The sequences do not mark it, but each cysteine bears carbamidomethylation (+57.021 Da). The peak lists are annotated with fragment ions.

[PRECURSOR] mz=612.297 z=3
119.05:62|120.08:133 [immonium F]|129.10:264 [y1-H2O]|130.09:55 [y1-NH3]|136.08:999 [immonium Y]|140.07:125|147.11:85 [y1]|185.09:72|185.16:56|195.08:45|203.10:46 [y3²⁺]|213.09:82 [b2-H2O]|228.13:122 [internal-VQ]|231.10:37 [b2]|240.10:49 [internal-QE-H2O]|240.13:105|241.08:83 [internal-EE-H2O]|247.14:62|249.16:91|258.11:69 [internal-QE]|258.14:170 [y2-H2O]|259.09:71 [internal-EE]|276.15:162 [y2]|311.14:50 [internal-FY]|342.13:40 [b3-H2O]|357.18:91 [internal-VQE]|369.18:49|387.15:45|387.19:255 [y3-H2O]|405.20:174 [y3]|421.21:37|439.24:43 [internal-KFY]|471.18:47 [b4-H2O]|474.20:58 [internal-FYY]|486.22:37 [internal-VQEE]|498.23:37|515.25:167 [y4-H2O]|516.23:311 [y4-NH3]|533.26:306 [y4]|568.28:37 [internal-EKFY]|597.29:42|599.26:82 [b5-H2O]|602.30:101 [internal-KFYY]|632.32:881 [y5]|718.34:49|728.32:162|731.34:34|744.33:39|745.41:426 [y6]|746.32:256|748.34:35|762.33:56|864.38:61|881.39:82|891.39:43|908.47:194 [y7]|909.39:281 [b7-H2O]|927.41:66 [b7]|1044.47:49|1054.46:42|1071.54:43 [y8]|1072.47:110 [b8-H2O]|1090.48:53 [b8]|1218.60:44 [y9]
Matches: {"ETEEKFYYIVQEEK": "high, 99%"}
Calculated monoisotopic mass: 1833.8673 Da
Cleavages seen: 10 of 13
From protein: Collectin-10 (COLEC10, Q9Y6Z7)
Residues: 154-167
Precursor neutral mass: 1833.869 Da
Order taken from the database: E1-T2, E3-K5

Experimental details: The sample material stems from Homo sapiens. For digestion, trypsin was used. The spectra were recorded with HCD fragmentation.